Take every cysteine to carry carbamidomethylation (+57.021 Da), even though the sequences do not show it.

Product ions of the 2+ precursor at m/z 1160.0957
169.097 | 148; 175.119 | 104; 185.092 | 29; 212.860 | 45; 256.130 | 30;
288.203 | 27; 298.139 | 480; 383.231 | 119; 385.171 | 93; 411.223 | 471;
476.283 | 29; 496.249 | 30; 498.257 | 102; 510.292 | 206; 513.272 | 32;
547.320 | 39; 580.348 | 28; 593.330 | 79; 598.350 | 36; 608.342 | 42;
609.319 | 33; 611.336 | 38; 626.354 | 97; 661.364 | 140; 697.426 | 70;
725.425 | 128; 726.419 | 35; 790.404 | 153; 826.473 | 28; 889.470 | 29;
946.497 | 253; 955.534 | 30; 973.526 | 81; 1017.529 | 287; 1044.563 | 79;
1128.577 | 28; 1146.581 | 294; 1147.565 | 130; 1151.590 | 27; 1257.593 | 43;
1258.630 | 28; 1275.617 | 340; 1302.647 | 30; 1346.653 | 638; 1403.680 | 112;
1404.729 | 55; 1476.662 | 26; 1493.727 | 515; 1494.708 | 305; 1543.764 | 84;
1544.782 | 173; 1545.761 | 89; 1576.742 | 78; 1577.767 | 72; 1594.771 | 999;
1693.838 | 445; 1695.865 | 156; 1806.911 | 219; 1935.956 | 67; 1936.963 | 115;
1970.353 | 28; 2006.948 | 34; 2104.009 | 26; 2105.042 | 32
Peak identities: y1 +R at 175.12, y2 +L at 288.20, y4 +ST at 476.28, y5 +A at 547.32, y6 +N at 661.36, y7 +E at 790.40, y8 +V at 889.47, y9 +G at 946.50, y10 +A at 1017.53, y11 +E at 1146.58, y12 +E at 1275.62, y13 +A at 1346.65, y14 +F at 1493.73, y15 +T at 1594.77, y16 +V at 1693.84, y17 +L at 1806.91, y18 +E at 1935.96, b5 at 513.27, b6 +L at 626.35, b7 +V at 725.43, b8 +T at 826.47, b9 +F at 973.53, b10 +A at 1044.56, b12 +EE at 1302.65, y11-H2O at 1128.58, y12-H2O at 1257.59, y15-H2O at 1576.74, y15-NH3 at 1577.77, b5-NH3 at 496.25, b6-H2O at 608.34, b6-NH3 at 609.32, b9-H2O at 955.53, a7 at 697.43, p-NH3^2+ at 1151.59, int. PA at 169.10, int. SP at 185.09, int. SPA at 256.13, int. PAE at 298.14, int. SPAE at 385.17, int. PAEL at 411.22, int. PAELV at 510.29, int. PAELVT at 611.34, y18 M+1 at 1936.96
Match: KSPAELVTFAEEAGVENASTLR (confident)
Theoretical neutral mass: 2318.1754 Da
Explained intensity: 81%
Bonds covered: 17 of 21
Protein: Transcription termination factor Rho (rho, A0A1I7NSF4)
Measured neutral mass: 2318.177 Da

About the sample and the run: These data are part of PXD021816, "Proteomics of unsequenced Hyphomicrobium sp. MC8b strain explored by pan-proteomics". Sample from Hyphomicrobium sp. MC8b. Protein digestion was performed with trypsin. The mass spectrometer was Q Exactive HF.